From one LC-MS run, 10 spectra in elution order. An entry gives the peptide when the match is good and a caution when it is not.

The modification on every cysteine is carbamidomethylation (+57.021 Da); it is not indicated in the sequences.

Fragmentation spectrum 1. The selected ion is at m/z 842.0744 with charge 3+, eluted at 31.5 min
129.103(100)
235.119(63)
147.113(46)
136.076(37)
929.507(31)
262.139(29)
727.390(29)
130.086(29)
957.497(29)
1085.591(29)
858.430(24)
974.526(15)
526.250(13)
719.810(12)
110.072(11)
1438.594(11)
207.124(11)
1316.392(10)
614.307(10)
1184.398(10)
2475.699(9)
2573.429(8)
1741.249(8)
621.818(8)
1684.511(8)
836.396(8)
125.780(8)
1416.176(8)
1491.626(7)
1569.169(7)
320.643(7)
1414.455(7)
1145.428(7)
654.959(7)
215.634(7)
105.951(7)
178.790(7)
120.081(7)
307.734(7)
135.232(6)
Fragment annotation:
y1: 147.113
y2: 262.139
y4: 526.250
y11: 1438.594
y11++: 719.810
b5: 614.307
b6: 727.390
b7: 858.430
b8: 957.497
b9: 1085.591
y1-H2O: 129.103
y1-NH3: 130.086
a8: 929.507
int(PH-CO): 207.124
int(PH): 235.119
H immonium: 110.072
Y immonium: 136.076
Best hit: RPTCVIMVKPHEEYQETYDK via the M+1 peak - 90%
Chemical formula: C110H171N29O35S2
Explained intensity: 74%

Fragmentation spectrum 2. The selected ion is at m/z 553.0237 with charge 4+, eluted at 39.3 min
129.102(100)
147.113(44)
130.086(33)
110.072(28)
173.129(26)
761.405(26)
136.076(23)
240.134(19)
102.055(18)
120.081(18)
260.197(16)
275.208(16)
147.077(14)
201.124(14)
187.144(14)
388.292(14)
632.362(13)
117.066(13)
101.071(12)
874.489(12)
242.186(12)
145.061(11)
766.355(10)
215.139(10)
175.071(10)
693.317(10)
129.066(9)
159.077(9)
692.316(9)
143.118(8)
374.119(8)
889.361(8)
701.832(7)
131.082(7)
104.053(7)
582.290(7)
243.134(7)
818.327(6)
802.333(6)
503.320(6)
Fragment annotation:
y1: 147.113
y2: 275.208
y3: 388.292
y4: 503.320
y5: 632.362
y6: 761.405
y7: 874.489
b2: 145.061
y1-H2O: 129.102
y1-NH3: 130.086
b3-H2O: 240.134
a2: 117.066
int(EED): 374.119
E immonium: 102.055
Best hit: GSLSSAEDRGDASTLEEDLKK via the M+1 peak - 90%
Chemical formula: C89H150N26O39
Explained intensity: 52%

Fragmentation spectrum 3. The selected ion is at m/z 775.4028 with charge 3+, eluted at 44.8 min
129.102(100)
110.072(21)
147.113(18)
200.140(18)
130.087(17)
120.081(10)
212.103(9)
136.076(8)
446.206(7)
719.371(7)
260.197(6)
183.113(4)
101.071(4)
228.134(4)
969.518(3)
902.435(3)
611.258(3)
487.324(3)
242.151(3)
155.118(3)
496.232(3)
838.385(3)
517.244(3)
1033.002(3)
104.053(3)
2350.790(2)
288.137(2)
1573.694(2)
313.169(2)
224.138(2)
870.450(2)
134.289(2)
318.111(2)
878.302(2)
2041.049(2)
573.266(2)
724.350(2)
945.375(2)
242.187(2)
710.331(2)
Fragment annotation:
y1: 147.113
y2: 260.197
y4: 487.324
y7: 870.450
y8: 969.518
b2: 200.140
b4: 446.206
b5: 517.244
b8: 902.435
y1-H2O: 129.102
y1-NH3: 130.087
y2-H2O: 242.187
b2-NH3: 183.113
b3-H2O: 313.169
int(MDA): 318.111
int(HMNL): 496.232
Q immonium: 101.071
M immonium: 104.053
H immonium: 110.072
Best hit: AKMDAKQEPNLQVDHMNLLK via the M+1 peak - 90%
Chemical formula: C99H167N29O31S2
Explained intensity: 74%

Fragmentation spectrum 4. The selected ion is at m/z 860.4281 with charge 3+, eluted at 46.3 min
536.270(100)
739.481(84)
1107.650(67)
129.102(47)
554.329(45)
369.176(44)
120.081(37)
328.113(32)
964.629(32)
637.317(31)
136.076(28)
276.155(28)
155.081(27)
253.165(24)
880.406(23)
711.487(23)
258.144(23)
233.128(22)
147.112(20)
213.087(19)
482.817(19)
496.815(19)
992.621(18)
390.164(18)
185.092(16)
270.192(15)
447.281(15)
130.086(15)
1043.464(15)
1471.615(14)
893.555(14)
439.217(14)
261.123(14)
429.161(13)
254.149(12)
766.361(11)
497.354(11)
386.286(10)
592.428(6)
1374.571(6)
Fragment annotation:
y1: 147.112
y2: 276.155
y3: 439.217
y4: 536.270
y5: 637.317
y6: 766.361
y7: 880.406
y8: 1043.464
y11: 1374.571
y12: 1471.615
b2: 270.192
b4: 497.354
b6: 739.481
b8: 893.555
b8++: 447.281
b9: 992.621
b9++: 496.815
b10: 1107.650
b10++: 554.329
y1-H2O: 129.102
y1-NH3: 130.086
y2-H2O: 258.144
b2-NH3: 253.165
b5-H2O: 592.428
a6: 711.487
a9: 964.629
int(PG): 155.081
int(DP-CO): 185.092
int(DP): 213.087
int(PY-CO): 233.128
int(PGV): 254.149
int(PY): 261.123
int(DPD): 328.113
int(PGVD): 369.176
int(PYE): 390.164
int(PDDT): 429.161
Y immonium: 136.076
Best hit: LRVKIEPGVDPDDTYNETPYEK via the M+1 peak - 99%
Chemical formula: C114H176N28O40
Explained intensity: 94%

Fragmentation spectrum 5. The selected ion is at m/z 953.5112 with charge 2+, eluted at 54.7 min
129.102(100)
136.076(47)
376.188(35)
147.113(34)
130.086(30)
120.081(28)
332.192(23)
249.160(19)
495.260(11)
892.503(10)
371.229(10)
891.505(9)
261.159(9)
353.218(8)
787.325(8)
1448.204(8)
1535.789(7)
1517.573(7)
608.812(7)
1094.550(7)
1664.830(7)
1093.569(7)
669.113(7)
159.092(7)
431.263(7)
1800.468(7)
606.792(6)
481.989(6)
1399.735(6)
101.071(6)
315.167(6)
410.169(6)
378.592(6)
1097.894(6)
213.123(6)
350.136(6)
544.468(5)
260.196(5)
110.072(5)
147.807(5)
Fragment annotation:
y1: 147.113
y2: 260.196
y7: 891.505
y9: 1093.569
b3: 371.229
y1-H2O: 129.102
y1-NH3: 130.086
y8-NH3++: 495.260
b3-H2O: 353.218
Q immonium: 101.071
F immonium: 120.081
y7 M+1: 892.503
Best hit: KLEAELQSDAREFQIK via the M+1 peak - 85%
Chemical formula: C83H137N23O28
Explained intensity: 48%

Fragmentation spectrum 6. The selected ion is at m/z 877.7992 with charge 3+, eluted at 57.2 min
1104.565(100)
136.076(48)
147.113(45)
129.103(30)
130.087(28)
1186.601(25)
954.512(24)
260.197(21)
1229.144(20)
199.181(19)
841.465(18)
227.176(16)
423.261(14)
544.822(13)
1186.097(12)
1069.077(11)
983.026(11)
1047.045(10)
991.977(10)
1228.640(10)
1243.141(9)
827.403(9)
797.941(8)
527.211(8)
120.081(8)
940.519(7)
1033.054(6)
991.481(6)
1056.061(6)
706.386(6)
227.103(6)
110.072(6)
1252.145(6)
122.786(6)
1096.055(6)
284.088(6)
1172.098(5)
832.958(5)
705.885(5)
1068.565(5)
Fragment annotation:
y1: 147.113
y2: 260.197
y3: 423.261
y19++: 1096.055
b2: 227.176
b12++: 705.885
b14++: 797.941
b15++: 841.465
b17++: 954.512
b18++: 983.026
b19++: 1047.045
b20++: 1104.565
b21++: 1186.097
y1-H2O: 129.103
y1-NH3: 130.087
b15-NH3++: 832.958
a2: 199.181
int(PE): 227.103
int(PEGQD): 527.211
Y immonium: 136.076
b12++ M+1: 706.386
b21++ M+1: 1186.601
Best hit: IIVNDRQLACARIASPEGQDYLK via the M+1 peak - 99%
Chemical formula: C113H188N34O36S
Explained intensity: 76%

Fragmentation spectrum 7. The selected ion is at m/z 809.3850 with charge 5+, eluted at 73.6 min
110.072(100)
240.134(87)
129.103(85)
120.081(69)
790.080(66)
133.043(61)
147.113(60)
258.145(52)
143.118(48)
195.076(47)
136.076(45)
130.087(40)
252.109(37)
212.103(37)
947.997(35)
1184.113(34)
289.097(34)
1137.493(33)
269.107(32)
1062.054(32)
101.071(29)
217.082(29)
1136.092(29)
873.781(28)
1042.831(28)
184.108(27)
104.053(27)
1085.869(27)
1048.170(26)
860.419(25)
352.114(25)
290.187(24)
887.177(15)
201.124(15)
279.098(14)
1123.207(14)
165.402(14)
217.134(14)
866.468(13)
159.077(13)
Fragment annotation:
y1: 147.113
y16++: 947.997
y18++: 1062.054
y20++: 1184.113
b2: 212.103
y1-H2O: 129.103
y1-NH3: 130.087
y2-H2O: 258.145
b2-NH3: 195.076
a2: 184.108
int(AS): 159.077
int(TD): 217.082
int(HN): 252.109
int(MH): 269.107
int(YD): 279.098
int(CQ): 289.097
Q immonium: 101.071
M immonium: 104.053
H immonium: 110.072
F immonium: 120.081
C(cam) immonium: 133.043
Y immonium: 136.076
Best hit: NPTDACQLNYDMHNPFDICAASYRPIYRGKPVEK via the M+2 peak - 55%

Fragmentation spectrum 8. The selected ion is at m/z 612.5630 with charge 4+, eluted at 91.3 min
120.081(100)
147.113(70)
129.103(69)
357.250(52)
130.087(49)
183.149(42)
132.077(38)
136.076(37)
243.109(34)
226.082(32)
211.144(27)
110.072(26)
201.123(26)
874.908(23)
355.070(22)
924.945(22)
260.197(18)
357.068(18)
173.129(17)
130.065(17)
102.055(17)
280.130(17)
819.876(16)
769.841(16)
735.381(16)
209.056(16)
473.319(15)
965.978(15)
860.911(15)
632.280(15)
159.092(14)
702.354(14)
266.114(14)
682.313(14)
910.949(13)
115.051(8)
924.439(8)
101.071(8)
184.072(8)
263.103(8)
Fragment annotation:
y1: 147.113
y2: 260.197
y3: 357.250
y17+++: 702.354
y18+++: 735.381
b2: 243.109
y1-H2O: 129.103
y1-NH3: 130.087
b2-NH3: 226.082
Q immonium: 101.071
E immonium: 102.055
F immonium: 120.081
W immonium: 159.092
Best hit: NQVGDENWRRFSDQFPLPLK via the M+1 peak - 90%
Chemical formula: C110H164N32O32
Explained intensity: 49%

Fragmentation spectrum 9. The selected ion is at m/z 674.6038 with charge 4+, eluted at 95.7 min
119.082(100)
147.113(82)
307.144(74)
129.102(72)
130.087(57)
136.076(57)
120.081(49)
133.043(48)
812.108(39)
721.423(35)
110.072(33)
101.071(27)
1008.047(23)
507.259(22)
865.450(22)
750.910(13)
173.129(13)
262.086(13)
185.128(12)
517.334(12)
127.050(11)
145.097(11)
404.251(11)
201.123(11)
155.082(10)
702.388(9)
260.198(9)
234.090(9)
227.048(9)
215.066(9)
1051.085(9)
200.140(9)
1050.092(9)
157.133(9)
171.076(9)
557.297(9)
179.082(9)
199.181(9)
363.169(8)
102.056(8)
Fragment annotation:
y1: 147.113
y2: 307.144
y4: 507.259
y12++: 702.388
y13++: 750.910
b2: 262.086
y1-H2O: 129.102
y1-NH3: 130.087
a2: 234.090
E immonium: 102.056
F immonium: 120.081
C(cam) immonium: 133.043
Best hit: TCSLFMRNIAPNISRAEIISLCK via the M+1 peak - 90%
Chemical formula: C115H196N34O34S3
Explained intensity: 46%

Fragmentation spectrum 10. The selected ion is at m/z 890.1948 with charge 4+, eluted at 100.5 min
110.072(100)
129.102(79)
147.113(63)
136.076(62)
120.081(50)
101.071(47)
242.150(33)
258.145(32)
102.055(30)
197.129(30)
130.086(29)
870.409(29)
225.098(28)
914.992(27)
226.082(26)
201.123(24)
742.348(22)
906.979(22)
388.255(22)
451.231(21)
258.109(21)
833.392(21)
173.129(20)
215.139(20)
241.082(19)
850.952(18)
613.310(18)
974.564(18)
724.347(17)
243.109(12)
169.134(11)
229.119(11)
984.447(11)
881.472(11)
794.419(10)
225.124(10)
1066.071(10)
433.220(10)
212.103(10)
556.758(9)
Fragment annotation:
y1: 147.113
y3: 388.255
y8: 974.564
y13++: 794.419
y14++: 850.952
y15++: 914.992
b4: 451.231
b6: 742.348
b7: 870.409
b8: 984.447
b9++: 556.758
y1-H2O: 129.102
y1-NH3: 130.086
y2-NH3: 258.145
b2-H2O: 225.124
b4-H2O: 433.220
b6-H2O: 724.347
a1: 102.055
a2: 215.139
int(SL-CO): 173.129
int(SL): 201.123
int(EV): 229.119
int(LQ): 242.150
int(QN): 243.109
int(QE): 258.109
Q immonium: 101.071
H immonium: 110.072
Y immonium: 136.076
Best hit: ELAHYQQNQEADTSLQLQEEVQSLRTELQK via the M+1 peak - 90%
Chemical formula: C150H242N44O56
Explained intensity: 76%

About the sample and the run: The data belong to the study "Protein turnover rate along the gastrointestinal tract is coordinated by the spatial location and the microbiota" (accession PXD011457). Derived from Mus musculus. The digest was prepared with trypsin. The fragmentation method was HCD.